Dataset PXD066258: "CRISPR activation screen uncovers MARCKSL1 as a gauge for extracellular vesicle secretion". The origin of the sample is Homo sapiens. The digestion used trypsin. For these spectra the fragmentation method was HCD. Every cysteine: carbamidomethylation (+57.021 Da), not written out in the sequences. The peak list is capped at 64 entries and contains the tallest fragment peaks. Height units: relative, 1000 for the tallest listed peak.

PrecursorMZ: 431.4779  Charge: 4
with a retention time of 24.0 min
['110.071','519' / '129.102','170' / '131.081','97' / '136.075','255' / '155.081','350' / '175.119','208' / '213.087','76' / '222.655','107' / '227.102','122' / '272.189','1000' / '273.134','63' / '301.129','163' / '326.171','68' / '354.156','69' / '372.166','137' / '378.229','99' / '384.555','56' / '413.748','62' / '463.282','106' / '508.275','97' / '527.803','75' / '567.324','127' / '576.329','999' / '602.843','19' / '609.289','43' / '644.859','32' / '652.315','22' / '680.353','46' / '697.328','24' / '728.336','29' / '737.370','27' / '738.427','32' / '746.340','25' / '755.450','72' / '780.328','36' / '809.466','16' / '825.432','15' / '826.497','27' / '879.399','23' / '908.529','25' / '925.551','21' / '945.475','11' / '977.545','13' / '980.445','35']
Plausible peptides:
  EAAYHPEVAPDVRLR - 0.99
Share of listed intensity explained: 83% | From protein: Talin-1 (TLN1, Q9Y490) | Position in protein: 2221-2235
Fragment assignments: {"175.119": "y(1)", "222.655": "y(3)^2", "272.189": "y(4)^2", "755.450": "y(6)", "378.229": "y(6)^2", "413.748": "y(7)^2", "925.551": "y(8)", "463.282": "y(8)^2", "527.803": "y(9)^2", "576.329": "y(10)^2", "384.555": "y(10)^3", "644.859": "y(11)^2", "508.275": "y(13)^3", "738.427": "y(6)-17", "809.466": "y(7)-17", "908.529": "y(8)-17", "567.324": "y(10)-18^2", "780.328": "b(7)-18", "879.399": "b(8)-18", "213.087": "int. PD", "227.102": "int. PE", "273.134": "int. YH-28", "301.129": "int. YH", "326.171": "int. PEV", "372.166": "int. AYH", "609.289": "int. PEVAPD", "110.071": "Imm-H", "136.075": "Imm-Y"}